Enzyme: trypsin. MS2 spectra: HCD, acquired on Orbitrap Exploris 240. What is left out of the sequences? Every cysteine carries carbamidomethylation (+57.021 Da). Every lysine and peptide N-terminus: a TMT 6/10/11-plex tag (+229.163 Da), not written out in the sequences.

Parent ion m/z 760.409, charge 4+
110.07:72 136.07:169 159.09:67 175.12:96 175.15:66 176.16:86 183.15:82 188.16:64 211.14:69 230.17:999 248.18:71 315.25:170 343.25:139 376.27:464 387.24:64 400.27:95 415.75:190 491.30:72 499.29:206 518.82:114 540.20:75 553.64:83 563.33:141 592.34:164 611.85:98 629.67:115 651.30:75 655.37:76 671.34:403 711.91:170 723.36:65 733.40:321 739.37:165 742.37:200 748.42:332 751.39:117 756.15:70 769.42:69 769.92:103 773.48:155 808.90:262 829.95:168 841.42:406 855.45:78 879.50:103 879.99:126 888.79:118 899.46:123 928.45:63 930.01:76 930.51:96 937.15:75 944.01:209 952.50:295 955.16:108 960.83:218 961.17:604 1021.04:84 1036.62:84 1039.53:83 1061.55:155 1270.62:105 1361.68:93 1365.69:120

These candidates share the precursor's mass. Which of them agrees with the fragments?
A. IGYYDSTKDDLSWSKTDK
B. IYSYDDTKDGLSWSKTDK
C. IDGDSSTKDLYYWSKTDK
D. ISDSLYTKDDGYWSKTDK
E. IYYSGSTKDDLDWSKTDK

A, IGYYDSTKDDLSWSKTDK.

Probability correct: 99%
Fragment matches:
imm(Y): 136.07
imm(W): 159.09
intact tag: 230.17
a1+: 315.25
b1+: 343.25
y1+: 376.27
b2+: 400.27
y2+: 491.30
y5++: 518.82
b3+: 563.33
y3+: 592.34
y6++: 611.85
y7++: 655.37
y8++: 711.91
y13+++: 733.40
b9++: 751.39
prec-NH3++++: 756.15
y9++: 769.42
y9++ isotope: 769.92
b10++: 808.90
b5+: 841.42
y17+++: 899.46
b6+: 928.45
y5+: 1036.62